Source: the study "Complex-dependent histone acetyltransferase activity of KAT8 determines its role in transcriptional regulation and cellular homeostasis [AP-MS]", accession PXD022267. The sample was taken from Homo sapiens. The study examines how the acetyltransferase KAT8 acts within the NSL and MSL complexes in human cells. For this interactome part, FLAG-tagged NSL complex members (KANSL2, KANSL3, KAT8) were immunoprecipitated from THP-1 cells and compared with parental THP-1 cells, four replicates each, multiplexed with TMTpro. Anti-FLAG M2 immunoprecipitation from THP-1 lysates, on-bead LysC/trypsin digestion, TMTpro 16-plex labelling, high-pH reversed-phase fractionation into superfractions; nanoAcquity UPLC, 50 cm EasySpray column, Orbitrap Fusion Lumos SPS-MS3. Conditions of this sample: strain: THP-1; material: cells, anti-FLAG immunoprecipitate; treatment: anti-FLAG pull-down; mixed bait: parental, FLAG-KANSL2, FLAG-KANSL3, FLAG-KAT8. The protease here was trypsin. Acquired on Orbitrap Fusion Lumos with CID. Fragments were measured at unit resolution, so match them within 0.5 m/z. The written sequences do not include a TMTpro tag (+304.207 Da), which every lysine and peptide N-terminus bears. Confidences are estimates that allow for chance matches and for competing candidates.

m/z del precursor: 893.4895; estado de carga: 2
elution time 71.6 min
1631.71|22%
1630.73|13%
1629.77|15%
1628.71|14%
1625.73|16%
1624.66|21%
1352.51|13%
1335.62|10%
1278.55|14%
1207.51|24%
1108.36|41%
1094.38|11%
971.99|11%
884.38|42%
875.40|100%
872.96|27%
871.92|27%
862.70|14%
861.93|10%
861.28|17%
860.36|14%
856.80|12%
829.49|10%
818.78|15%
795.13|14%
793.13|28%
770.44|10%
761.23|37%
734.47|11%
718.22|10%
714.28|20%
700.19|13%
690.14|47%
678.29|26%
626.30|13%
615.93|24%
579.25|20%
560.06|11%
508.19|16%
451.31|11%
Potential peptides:
* EEETSIDVAGK | 99%
Modified residues: only the fixed ones | Chemical formula: C64[13C]14H130N14[15N]4O28 | Calculated monoisotopic mass: 1784.9653 Da | Precursor error: -0.5 ppm | Explained intensity: 31% | Bonds covered: 7 of 10 | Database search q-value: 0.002 | Observed mass: 1784.964 Da | Order not shown by the fragments: S5-D7
Fragment annotation:
- y1 +K, 451.31
- y2 +G, 508.19
- y3 +A, 579.25
- y4 +V, 678.29
- y8, 1094.38
- y10 +EE, 1352.51
- b4, 793.13
- b7 +SID, 1108.36
- b8 +V, 1207.51
- b9 +A, 1278.55
- b10 or y10-NH3, 1335.62
- p-H2O^2, 884.38